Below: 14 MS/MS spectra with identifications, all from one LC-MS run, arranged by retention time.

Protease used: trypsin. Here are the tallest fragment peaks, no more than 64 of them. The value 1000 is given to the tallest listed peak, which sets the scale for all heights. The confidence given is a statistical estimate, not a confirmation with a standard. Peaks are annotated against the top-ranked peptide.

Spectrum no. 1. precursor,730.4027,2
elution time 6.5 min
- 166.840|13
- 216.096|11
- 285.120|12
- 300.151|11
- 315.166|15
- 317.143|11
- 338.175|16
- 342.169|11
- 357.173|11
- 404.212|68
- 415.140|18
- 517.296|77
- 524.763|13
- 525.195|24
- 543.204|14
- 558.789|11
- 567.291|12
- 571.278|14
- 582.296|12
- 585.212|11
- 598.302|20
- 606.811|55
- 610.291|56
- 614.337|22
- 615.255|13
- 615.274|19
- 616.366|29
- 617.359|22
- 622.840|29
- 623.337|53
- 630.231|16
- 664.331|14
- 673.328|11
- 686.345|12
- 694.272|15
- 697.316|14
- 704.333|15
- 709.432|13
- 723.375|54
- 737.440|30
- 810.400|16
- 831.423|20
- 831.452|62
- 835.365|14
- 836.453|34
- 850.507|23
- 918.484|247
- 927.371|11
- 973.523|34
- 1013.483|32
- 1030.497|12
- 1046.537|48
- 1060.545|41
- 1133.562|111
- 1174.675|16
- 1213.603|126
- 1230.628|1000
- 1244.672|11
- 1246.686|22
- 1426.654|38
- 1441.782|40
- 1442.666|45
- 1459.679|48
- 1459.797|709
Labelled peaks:
y5+	610.291
y11-NH3++	614.337
y11++	622.840
a7+	709.432
y6+	723.375
b7+	737.440
y7+	836.453
b8+	850.507
y8+	973.523
y9+	1060.545
y11+	1244.672
prec+	1459.797
Suggested sequence: SKAISHLISGYQR
ID confidence: highly likely
Not ruled out: none found
Elemental formula: C64H106N20O19
Residues the ladder does not order: S1-K2, A3-I4, S9-R13

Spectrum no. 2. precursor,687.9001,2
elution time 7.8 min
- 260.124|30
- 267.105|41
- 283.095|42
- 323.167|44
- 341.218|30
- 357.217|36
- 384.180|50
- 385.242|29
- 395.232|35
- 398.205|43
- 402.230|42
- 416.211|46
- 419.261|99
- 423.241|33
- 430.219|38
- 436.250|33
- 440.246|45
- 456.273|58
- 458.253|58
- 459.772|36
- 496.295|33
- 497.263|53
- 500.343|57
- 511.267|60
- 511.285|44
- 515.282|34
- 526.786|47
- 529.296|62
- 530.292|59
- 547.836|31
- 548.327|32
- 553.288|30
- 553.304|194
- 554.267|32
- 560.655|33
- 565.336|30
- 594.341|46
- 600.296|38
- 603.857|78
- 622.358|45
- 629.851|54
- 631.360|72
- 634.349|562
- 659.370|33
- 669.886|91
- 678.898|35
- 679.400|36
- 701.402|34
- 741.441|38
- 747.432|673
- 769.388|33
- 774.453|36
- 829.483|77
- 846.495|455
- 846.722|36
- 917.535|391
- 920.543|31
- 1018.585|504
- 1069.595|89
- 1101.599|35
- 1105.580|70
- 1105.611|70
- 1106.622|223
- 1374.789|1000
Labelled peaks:
int STA	260.124
b4+	357.217
int TAVL	385.242
y4-NH3+	402.230
y4+	419.261
b5-H2O+	440.246
b5+	458.253
b6-H2O+	511.285
b6+	529.296
y5-NH3+	530.292
y11++	553.304
y12-NH3++	594.341
y13-H2O++	622.358
y13++	631.360
y6+	634.349
prec-H2O++	678.898
prec-NH3++	679.400
b8+	741.441
y7+	747.432
y8-NH3+	829.483
y8+	846.495
y9+	917.535
y10+	1018.585
y11+	1105.611
prec+	1374.789
Suggested sequence: LGVSTAVLSQGSKK
ID confidence: almost certain
Not ruled out: none found
Elemental formula: C59H107N17O20
Residues the ladder does not order: G2-V3, S9-Q10, G11-K14

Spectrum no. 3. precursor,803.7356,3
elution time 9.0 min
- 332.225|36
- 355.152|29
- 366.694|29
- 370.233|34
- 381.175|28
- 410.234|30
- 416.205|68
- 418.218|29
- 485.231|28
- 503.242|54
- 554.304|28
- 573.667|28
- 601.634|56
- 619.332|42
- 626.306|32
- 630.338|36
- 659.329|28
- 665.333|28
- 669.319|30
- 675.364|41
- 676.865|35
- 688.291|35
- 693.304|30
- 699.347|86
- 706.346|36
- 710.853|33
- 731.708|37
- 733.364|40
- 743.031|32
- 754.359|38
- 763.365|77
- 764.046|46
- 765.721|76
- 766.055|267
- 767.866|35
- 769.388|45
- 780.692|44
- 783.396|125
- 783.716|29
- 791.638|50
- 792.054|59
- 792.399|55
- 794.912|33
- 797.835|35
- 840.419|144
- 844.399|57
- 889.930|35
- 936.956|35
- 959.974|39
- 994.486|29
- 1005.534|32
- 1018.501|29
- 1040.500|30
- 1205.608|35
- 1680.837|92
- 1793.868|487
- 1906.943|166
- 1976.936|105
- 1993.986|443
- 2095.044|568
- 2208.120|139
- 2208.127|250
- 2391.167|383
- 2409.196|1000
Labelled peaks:
b5-H2O+	485.231
b5+	503.242
y5+	630.338
y11++	675.364
y20+++	765.721
y13++	783.396
y14++	840.419
b8+	844.399
y15+	1793.868
y16+	1906.943
y17-NH3+	1976.936
y17+	1993.986
y18+	2095.044
y19+	2208.127
prec+	2409.196
Suggested sequence: NSLTSINNTDKDLVYTPSDRR
ID confidence: highly likely
Not ruled out: none found
Elemental formula: C100H165N31O38
Residues the ladder does not order: T9-D10, K11-T16, P17-R21

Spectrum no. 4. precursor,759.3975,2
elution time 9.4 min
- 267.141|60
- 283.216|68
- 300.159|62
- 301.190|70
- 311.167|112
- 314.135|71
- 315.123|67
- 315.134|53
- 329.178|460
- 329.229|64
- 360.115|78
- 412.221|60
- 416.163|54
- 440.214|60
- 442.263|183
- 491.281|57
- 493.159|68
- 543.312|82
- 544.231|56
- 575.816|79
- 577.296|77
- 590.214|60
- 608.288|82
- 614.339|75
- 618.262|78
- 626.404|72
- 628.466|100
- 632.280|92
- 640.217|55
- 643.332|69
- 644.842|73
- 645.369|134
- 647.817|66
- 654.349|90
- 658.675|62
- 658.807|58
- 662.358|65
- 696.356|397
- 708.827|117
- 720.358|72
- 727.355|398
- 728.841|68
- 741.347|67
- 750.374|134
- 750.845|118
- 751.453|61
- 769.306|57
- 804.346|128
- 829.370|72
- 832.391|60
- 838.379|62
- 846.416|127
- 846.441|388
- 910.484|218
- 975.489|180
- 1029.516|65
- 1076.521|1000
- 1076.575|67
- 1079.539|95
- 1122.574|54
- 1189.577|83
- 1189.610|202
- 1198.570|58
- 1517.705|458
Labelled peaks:
a3+	301.190
b3-H2O+	311.167
b3+	329.178
b4+	442.263
b5+	543.312
y13-NH3++	643.332
y6+	645.369
b6-H2O+	654.349
y9+	846.441
y10+	975.489
b11+	1029.516
y11+	1076.521
y12+	1189.610
Suggested sequence: NTLITEGGSGVSLNR
ID confidence: highly likely
Not ruled out: none found
Elemental formula: C62H108N20O24
Residues the ladder does not order: N1-L3, G7-S9, G10-V11, S12-R15

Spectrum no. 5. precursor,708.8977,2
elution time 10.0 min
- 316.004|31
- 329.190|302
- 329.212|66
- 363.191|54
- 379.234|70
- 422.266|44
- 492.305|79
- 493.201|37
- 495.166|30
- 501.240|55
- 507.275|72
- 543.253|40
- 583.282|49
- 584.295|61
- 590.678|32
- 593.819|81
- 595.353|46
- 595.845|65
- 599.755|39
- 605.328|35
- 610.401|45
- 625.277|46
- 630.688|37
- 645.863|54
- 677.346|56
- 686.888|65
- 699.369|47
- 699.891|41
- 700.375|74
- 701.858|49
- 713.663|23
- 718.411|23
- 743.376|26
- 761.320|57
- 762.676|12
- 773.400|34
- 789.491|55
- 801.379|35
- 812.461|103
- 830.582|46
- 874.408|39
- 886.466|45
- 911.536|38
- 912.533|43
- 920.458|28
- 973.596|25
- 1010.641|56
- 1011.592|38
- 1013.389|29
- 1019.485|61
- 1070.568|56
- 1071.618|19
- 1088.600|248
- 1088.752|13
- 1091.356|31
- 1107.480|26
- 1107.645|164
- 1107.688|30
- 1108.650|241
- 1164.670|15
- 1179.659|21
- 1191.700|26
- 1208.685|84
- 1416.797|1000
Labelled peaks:
y3+	329.190
y5+	501.240
y6-NH3+	583.282
y12-H2O++	595.845
b6+	605.328
y7+	699.369
prec-H2O++	699.891
prec-NH3++	700.375
b7+	718.411
y8+	812.461
y9+	911.536
y9+ 13C	912.533
b10+	973.596
b11+	1088.600
y11+	1107.645
y12+	1208.685
Suggested sequence: HATPVVLVVGDPGR
ID confidence: almost certain
Not ruled out: none found
Elemental formula: C63H105N19O18
Residues the ladder does not order: H1-A2, P4-V5, P12-R14

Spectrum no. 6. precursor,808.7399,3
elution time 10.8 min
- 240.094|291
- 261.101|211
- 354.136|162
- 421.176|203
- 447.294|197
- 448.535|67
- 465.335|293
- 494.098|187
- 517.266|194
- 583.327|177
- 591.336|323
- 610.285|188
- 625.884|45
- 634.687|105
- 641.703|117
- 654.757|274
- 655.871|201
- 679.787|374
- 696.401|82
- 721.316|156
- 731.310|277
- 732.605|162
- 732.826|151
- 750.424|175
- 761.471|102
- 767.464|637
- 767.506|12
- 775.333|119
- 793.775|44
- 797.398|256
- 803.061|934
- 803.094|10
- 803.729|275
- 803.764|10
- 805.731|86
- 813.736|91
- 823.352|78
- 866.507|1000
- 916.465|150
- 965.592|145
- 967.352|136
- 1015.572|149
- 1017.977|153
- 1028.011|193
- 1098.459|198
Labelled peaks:
b2-NH3+	240.094
b3-NH3+	354.136
y5+	583.327
y11++	591.336
b13++	679.787
y6+	696.401
b14-H2O++	721.316
y7-NH3+	750.424
y7+	767.464
prec-NH3+++	803.061
b8-NH3+	823.352
y8+	866.507
y9+	965.592
b11-NH3+	1098.459
Suggested sequence: QQNAHGGFSSTQDTVVALHALSR
ID confidence: highly likely
Not ruled out: none found
Elemental formula: C102H162N34O35
Residues the ladder does not order: Q1-Q12, H19-R23

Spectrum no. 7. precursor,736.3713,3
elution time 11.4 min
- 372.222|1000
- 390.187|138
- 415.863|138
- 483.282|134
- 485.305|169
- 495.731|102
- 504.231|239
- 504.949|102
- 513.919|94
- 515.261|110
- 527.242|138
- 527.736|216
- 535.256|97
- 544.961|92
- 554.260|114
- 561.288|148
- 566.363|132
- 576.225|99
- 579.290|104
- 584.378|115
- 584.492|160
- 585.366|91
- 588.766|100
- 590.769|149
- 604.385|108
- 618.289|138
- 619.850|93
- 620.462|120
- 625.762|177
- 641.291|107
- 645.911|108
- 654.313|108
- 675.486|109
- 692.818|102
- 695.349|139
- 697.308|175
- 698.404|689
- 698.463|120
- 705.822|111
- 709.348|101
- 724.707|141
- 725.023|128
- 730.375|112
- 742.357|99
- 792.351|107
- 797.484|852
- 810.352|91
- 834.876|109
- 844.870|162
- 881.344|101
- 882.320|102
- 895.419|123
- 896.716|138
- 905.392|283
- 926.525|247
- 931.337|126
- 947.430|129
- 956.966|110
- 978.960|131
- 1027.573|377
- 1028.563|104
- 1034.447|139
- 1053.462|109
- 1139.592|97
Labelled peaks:
y4+	372.222
y5+	485.305
y6+	584.378
b10++	590.769
b11++	641.291
y8+	797.484
y16-H2O++	895.419
b8+	905.392
y9+	926.525
y10+	1027.573
b9-H2O+	1034.447
Suggested sequence: SKALDM[Oxidation]ENFQTEVNVLPGAK
ID confidence: highly likely
Not ruled out: none found
Elemental formula: C95H155N25O33S
Residues the ladder does not order: S1-N8, F9-Q10, V13-N14, P17-K20

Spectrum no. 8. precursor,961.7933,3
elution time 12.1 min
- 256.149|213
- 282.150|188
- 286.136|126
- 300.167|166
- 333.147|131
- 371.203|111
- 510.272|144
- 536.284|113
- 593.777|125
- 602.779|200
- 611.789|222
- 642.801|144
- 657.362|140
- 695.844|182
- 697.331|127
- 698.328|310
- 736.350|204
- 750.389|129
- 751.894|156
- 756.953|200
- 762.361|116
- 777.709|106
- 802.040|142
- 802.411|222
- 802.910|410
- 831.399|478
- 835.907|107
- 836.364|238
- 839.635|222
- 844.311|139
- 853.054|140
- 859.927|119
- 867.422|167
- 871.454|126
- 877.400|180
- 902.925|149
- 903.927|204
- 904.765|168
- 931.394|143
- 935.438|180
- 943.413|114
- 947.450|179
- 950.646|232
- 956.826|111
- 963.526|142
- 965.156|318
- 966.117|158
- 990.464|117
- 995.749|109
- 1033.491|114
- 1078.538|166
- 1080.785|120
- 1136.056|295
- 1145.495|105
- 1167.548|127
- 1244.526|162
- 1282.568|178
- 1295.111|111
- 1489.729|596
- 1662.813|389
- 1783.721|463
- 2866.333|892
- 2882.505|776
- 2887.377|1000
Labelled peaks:
b3+	300.167
b4+	371.203
b11-H2O++	602.779
b11++	611.789
y5+	657.362
b13++	695.844
b14-H2O++	736.350
y6-H2O+	802.411
y15++	831.399
b17++	902.925
y8-NH3+	947.450
b14+	1489.729
Suggested sequence: NGKAEDNYKTTPAVLDSDGSYFLYSK
ID confidence: highly likely
Not ruled out: none found
Elemental formula: C128H191N31O45
Residues the ladder does not order: N1-K3, E5-T11, P12-A13, L15-S17, D18-Y21, F22-K26

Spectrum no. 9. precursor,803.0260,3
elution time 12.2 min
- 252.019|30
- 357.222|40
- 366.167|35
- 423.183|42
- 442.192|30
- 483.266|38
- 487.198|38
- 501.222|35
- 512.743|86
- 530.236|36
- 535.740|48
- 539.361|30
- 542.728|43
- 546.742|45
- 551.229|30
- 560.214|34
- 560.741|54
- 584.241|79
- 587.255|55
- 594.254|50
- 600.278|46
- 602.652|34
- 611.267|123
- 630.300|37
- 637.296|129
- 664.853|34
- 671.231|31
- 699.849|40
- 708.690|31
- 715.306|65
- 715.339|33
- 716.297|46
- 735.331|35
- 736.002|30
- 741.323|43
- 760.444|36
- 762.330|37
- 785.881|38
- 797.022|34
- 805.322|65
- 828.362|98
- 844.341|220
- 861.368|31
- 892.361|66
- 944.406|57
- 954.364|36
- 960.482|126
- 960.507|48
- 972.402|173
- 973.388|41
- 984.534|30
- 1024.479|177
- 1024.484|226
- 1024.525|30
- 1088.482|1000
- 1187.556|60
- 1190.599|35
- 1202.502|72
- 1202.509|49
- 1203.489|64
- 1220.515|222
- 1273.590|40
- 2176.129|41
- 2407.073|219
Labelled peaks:
y4+	483.266
b4+	487.198
y9-H2O++	535.740
b9-H2O++	551.229
b5+	600.278
y5+	630.300
b6+	715.306
prec-H2O+++	797.022
y7-CH4SO+	828.362
b7+	844.341
y7+	892.361
a8+	944.406
b8+	972.402
y9-CH4SO+	1024.484
y9+	1088.482
y10+	1187.556
b10-H2O+	1202.509
b10-NH3+	1203.489
b10+	1220.515
prec+	2407.073
Suggested sequence: DSFHLDEQFTVPVDM[Oxidation]M[Oxidation]QAHK
ID confidence: almost certain
Not ruled out: none found
Elemental formula: C104H155N27O35S2
Residues the ladder does not order: D1-H4, F9-T10, P12-V13, D14-M15, Q17-K20

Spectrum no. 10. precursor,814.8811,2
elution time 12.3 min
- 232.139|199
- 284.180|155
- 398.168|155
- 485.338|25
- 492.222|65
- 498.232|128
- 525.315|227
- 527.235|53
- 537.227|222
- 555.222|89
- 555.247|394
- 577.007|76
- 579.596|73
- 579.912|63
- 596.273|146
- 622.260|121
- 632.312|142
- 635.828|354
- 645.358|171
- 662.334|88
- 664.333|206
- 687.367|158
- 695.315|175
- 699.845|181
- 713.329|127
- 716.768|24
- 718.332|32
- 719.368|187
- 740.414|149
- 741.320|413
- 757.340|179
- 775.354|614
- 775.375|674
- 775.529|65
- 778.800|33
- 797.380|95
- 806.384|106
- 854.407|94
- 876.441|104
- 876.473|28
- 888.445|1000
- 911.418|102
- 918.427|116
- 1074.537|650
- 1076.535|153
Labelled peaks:
y2+	232.139
b6-H2O+	537.227
b6+	555.247
y13++	635.828
y14++	664.333
a7+	713.329
b7+	741.320
y9+	775.375
prec-NH3++	806.384
b8+	854.407
y10+	888.445
b9+	911.418
y11+	1074.537
Suggested sequence: DGEGPVWLGGSGGDLGR
ID confidence: highly likely
Not ruled out: none found
Elemental formula: C69H105N21O25
Residues the ladder does not order: D1-E3, P5-V6, G10-L15, G16-R17

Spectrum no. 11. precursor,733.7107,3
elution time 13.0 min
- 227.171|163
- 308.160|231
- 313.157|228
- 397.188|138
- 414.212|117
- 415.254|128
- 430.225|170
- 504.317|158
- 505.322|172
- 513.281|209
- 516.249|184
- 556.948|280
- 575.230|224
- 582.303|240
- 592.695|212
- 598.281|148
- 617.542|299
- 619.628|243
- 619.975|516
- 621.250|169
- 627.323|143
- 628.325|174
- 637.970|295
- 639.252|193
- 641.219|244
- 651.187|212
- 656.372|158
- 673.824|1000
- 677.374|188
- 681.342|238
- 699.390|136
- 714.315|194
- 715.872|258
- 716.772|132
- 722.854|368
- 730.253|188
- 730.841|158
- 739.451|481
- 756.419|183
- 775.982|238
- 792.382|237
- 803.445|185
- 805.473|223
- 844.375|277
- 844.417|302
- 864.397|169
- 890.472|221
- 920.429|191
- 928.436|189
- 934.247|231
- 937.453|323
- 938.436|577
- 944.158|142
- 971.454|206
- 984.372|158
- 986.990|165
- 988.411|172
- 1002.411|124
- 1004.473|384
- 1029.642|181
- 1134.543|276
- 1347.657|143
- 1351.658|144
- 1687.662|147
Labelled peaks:
b2+	227.171
int WNI	414.212
y5+	504.317
int IVWN	513.281
y13++	673.824
y14++	730.841
b6+	739.451
y16++	844.417
y17-H2O++	928.436
y17++	937.453
y18++	986.990
y11+	1134.543
Suggested sequence: LIVWNINPDDESGEIGTAKK
ID confidence: highly likely
Not ruled out: none found
Elemental formula: C97H155N25O33
Residues the ladder does not order: N5-I6, P8-D9, D10-I15, G16-K20

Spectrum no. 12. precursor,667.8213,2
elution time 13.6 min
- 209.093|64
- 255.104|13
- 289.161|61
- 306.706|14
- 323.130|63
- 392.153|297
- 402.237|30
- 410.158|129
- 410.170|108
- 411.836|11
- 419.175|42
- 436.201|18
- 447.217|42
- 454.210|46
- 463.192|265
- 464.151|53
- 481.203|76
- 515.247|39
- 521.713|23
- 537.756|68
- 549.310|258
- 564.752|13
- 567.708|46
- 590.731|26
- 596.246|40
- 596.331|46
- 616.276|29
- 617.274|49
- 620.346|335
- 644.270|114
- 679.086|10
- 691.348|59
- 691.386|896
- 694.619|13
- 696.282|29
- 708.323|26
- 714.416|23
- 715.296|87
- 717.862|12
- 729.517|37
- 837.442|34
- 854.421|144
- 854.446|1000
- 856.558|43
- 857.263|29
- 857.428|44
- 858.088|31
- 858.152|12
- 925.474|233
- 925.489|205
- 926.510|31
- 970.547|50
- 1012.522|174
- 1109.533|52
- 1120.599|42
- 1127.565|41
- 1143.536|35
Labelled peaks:
b2+	209.093
y2+	289.161
b3+	323.130
b4-H2O+	392.153
b4+	410.170
b5-H2O+	463.192
b5+	481.203
y4+	549.310
y5+	620.346
b6+	644.270
y6+	691.386
b7+	715.296
y7-NH3+	837.442
y7+	854.446
y8+	925.489
y9+	1012.522
y10-NH3+	1109.533
Suggested sequence: [Gln->pyro-Glu]-QPNSAYAAFLNR
ID confidence: almost certain
Not ruled out: none found
Elemental formula: C60H87N17O18
Residues the ladder does not order: Q1-P2, F9-L10, N11-R12

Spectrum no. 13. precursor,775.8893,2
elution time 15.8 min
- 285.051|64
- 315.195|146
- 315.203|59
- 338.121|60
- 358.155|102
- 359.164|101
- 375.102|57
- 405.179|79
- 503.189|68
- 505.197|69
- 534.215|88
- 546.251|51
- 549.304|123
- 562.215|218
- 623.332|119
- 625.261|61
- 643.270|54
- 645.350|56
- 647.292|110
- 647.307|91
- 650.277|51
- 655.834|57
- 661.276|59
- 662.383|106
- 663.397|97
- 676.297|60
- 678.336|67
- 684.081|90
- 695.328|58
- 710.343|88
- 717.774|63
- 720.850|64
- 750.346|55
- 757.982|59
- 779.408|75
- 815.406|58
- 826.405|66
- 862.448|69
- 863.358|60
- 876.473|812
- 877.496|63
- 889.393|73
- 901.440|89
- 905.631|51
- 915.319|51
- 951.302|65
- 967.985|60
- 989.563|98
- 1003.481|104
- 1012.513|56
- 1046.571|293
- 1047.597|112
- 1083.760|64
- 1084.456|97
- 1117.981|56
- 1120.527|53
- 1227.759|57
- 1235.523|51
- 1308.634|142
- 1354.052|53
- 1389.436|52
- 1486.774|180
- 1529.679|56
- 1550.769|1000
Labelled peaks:
y3+	315.203
b3+	358.155
b4+	505.197
y5+	549.304
b5+	562.215
y6-NH3+	645.350
y6+	662.383
y13-H2O++	710.343
y8+	876.473
b8+	889.393
y9+	989.563
y10+	1046.571
y12+	1308.634
prec+	1550.769
Suggested sequence: LEDM[Oxidation]GLVDLFSPAK
ID confidence: almost certain
Not ruled out: none found
Elemental formula: C69H111N15O23S
Residues the ladder does not order: L1-E2, V7-D8, F10-S11, P12-K14

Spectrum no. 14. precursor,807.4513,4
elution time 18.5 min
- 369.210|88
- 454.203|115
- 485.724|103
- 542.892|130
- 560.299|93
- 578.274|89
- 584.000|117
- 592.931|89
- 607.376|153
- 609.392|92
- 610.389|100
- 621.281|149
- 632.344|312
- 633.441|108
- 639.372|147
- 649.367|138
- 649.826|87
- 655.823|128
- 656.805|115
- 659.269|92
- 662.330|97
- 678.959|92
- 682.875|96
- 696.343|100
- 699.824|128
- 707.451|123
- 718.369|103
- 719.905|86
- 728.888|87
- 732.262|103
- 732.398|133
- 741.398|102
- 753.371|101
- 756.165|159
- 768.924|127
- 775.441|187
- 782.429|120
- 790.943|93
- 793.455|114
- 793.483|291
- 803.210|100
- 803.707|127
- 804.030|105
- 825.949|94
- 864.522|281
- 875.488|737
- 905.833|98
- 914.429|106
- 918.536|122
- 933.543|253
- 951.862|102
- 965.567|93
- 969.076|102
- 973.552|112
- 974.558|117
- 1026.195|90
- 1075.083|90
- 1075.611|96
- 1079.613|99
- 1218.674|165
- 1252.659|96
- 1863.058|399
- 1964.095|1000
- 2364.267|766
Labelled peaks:
int PVTA	369.210
b16+++	584.000
y5+	607.376
y12++	632.344
y13++	682.875
b8+	775.441
y7+	793.483
prec-NH3++++	803.210
b15++	825.949
y8+	864.522
b16++	875.488
y9+	965.567
b18-H2O++	973.552
y10+	1079.613
b24-NH3++	1252.659
b17+	1863.058
b18+	1964.095
Suggested sequence: LGPVTAVHFNRPFLTVITPSNTASVLFLSK
ID confidence: highly likely
Not ruled out: none found
Elemental formula: C151H240N38O40
Residues the ladder does not order: L1-H8, F9-T15, P19-S20, S24-V25, L26-K30